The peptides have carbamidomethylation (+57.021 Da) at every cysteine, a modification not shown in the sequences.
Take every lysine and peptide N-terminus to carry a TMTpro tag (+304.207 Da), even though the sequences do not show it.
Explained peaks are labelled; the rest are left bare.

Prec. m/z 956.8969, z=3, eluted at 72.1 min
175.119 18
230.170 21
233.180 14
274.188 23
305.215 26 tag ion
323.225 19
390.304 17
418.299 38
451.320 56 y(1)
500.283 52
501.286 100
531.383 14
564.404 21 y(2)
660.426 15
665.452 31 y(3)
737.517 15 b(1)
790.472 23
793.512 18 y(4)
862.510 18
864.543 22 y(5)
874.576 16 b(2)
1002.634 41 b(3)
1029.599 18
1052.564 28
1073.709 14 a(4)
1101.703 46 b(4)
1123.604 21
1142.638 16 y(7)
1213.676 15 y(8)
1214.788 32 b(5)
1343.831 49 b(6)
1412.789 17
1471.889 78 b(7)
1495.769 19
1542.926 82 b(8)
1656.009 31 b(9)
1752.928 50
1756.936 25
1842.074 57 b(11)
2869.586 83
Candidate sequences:
1. KHQVLEQALADYAQTIK | 99%
Mods: only the fixed ones
Formula: C111[13C]21H217N27[15N]6O36
Monoisotopic mass: 2867.6691 Da
Error: -0.1 ppm
Bonds covered: 16 of 16
Protein: Spectrin beta chain, non-erythrocytic 2 (Sptbn2, Q9QWN8)
Residues: 1629-1645
Precursor neutral mass: 2867.669 Da

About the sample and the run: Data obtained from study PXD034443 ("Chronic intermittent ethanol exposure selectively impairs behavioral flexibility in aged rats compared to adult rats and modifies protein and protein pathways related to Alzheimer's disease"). Sample origin: Rattus norvegicus. Conditions of this sample: material: hippocampus; time: aged (70 weeks old at start); tmt mix: ethanol gavage and water gavage rats; fraction: 13. Peptides were produced with trypsin as the protease. Source instrument: Q Exactive HF.